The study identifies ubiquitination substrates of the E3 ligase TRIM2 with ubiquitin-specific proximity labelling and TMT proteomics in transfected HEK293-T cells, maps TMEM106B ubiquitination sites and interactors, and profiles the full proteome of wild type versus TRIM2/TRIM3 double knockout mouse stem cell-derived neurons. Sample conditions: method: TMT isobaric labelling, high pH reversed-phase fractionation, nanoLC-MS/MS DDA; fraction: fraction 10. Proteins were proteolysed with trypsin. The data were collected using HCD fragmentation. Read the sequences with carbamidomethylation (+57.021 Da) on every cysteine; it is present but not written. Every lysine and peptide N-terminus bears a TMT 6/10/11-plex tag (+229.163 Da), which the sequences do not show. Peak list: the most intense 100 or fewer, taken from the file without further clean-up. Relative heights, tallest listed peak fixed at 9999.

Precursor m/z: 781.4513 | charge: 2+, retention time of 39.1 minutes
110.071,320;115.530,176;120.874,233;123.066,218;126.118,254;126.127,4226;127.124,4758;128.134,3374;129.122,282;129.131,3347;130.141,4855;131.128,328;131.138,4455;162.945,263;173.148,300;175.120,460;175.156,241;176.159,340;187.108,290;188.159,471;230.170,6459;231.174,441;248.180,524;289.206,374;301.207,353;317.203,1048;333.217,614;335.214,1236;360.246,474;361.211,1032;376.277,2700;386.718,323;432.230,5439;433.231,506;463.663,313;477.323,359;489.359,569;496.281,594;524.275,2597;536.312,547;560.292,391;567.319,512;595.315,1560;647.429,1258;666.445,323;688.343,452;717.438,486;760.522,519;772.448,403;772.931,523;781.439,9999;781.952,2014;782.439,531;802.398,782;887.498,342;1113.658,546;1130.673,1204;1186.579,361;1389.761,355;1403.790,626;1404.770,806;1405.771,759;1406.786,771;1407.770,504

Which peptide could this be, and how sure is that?
SN[+0.9840]QQNLGTIK
Probability: 99%

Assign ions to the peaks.
230.170 -> tag ion; 432.230 -> b2; 130.141 -> reporter; 127.124 -> reporter; 131.138 -> reporter; 126.127 -> reporter; 128.134 -> reporter; 129.131 -> reporter; 376.277 -> y1; 647.429 -> y4; 1130.673 -> y8; 317.203 -> b1; 802.398 -> b5; 489.359 -> y2; 1113.658 -> y8-NH3; 772.931 -> p-NH3++; 760.522 -> y5; 433.231 -> b2 isotope; 688.343 -> b4; 231.174 -> tag ion isotope; 772.448 -> p-H2O++; 560.292 -> b3; 289.206 -> a1; 126.118 -> reporter

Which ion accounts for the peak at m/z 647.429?
Identity of m/z 647.429: y4 - the last 4 residues (GTIK), charge 1+.

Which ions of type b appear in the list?
b1, b2, b3, b4 and b5.

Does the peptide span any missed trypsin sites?
No missed sites.